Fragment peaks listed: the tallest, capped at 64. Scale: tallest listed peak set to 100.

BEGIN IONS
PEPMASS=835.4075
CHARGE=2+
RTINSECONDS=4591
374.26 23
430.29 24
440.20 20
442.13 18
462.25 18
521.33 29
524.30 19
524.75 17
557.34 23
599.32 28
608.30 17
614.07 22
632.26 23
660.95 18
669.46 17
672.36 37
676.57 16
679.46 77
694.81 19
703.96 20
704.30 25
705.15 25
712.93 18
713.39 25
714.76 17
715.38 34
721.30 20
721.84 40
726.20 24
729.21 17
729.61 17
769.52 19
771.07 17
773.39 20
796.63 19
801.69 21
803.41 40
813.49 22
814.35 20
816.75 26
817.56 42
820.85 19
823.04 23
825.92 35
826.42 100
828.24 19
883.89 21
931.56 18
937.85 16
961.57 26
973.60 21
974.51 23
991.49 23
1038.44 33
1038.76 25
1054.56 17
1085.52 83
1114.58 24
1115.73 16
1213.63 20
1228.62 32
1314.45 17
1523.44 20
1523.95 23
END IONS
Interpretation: NIQTQSS[+27.9949]GFGTFVQK (confidence 0.65); alternatively NIQTQS[+27.9949]SGFGTFVQK (confidence 0.25)
Protein match: Uncharacterized protein (AB1Y20_022173, A0AB34JIK0)
Residues: 108-122
Taxon: Prymnesium parvum
Observed mass: 1668.800 Da
Marked peaks for the leading candidate:
- 374.26: y3
- 440.20: b4-NH3
- 521.33: y4
- 557.34: a5
- 672.36: b6
- 679.46: y6
- 721.84: y13++
- 825.92: p-H2O++
- 974.51: b9-NH3
- 991.49: b9
- 1085.52: y10
- 1213.63: y11

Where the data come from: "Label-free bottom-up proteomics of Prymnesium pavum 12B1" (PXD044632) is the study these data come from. organism=Prymnesium parvum. Proteins were digested with trypsin. MS/MS on Orbitrap Fusion, fragmentation by CID. Fragments were measured at unit resolution, so match them within 0.5 m/z.